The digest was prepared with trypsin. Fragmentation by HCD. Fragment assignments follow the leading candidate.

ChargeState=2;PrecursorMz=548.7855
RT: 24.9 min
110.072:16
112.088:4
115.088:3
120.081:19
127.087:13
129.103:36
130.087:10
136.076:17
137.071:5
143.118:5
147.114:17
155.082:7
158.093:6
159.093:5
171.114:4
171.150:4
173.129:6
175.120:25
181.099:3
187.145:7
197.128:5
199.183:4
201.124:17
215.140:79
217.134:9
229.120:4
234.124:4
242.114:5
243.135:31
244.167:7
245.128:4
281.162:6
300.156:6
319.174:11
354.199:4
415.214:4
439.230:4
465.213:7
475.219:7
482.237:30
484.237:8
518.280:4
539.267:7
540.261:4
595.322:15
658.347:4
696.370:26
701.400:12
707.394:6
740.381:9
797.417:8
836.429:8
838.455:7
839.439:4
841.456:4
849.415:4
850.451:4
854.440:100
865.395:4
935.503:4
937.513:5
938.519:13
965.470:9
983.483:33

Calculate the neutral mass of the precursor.
1095.556 Da, where the mass equals 2 times (m/z − 1.00728).

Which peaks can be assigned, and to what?
175.12 -> y1 +R; 319.17 -> y3 +GS; 482.24 -> y4 +Y; 595.32 -> y5 +L; 696.37 -> y6 +T; 797.42 -> y7 +T; 854.44 -> y8 +G; 983.48 -> y9 +E; 243.14 -> b2 +LE; 300.16 -> b3 +G; 158.09 -> y1-NH3; 245.13 -> y2-NH3; 465.21 -> y4-NH3; 836.43 -> y8-H2O; 965.47 -> y9-H2O; 484.24 -> b5-H2O; 215.14 -> a2; 112.09 -> imm(R-NH3); 136.08 -> imm(Y)

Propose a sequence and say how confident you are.
LEGTTLYGSR
P(correct): 99%
Not ruled out: -

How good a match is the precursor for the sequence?
The calculated m/z equals 548.7853; accordingly, the error equals +0.4 ppm.